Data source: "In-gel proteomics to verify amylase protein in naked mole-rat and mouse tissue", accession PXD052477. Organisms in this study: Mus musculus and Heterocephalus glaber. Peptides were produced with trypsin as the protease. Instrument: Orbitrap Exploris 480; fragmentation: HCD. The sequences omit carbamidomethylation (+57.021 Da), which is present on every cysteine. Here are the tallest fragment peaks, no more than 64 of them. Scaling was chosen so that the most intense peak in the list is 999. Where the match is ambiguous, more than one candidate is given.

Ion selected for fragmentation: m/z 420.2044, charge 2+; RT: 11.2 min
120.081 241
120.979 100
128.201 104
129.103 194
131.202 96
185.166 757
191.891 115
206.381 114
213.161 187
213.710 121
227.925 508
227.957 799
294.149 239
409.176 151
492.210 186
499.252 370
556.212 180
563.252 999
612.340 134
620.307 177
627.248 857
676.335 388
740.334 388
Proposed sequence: VLAM(+15.99)DM(+15.99)K
Estimated confidence: confident
Error: +1.6 ppm
Bonds covered: 5 of 6
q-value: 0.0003
Order not shown by the fragments: M6-K7
Peak labels: 294.15 [y2]; 409.18 [y3]; 556.21 [y4]; 627.25 [y5]; 740.33 [y6]; 213.16 [b2]; 129.10 [y1-H2O]; 492.21 [y4-CH4SO]; 563.25 [y5-CH4SO]; 676.34 [y6-CH4SO]; 185.17 [a2]